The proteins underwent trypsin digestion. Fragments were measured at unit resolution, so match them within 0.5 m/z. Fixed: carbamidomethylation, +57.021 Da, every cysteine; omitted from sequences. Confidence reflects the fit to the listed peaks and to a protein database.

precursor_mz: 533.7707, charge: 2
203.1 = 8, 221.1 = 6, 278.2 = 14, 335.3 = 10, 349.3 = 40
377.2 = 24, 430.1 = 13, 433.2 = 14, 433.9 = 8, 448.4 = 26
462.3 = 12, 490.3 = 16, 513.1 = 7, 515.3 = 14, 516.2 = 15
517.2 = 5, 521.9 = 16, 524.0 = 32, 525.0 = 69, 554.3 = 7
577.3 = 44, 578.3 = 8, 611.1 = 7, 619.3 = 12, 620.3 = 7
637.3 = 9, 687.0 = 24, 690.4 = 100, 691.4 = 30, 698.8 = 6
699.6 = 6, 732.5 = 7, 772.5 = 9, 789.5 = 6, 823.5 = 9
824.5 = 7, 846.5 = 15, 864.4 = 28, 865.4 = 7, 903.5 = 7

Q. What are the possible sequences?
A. YGGVLELCR (very strong)

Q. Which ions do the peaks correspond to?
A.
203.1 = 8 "b2-18", 221.1 = 6 "b2", 278.2 = 14 "b3", 335.3 = 10 "y2", 349.3 = 40 "n/a"
377.2 = 24 "b4", 430.1 = 13 "n/a", 433.2 = 14 "n/a", 433.9 = 8 "n/a", 448.4 = 26 "y3"
462.3 = 12 "n/a", 490.3 = 16 "b5", 513.1 = 7 "n/a", 515.3 = 14 "n/a", 516.2 = 15 "n/a"
517.2 = 5 "n/a", 521.9 = 16 "n/a", 524.0 = 32 "n/a", 525.0 = 69 "precursor-18(2+)", 554.3 = 7 "n/a"
577.3 = 44 "y4", 578.3 = 8 "y4+i", 611.1 = 7 "n/a", 619.3 = 12 "b6", 620.3 = 7 "n/a"
637.3 = 9 "n/a", 687.0 = 24 "n/a", 690.4 = 100 "y5", 691.4 = 30 "y5+i", 698.8 = 6 "n/a"
699.6 = 6 "n/a", 732.5 = 7 "b7", 772.5 = 9 "y6-17", 789.5 = 6 "y6", 823.5 = 9 "n/a"
824.5 = 7 "n/a", 846.5 = 15 "y7", 864.4 = 28 "n/a", 865.4 = 7 "n/a", 903.5 = 7 "y8"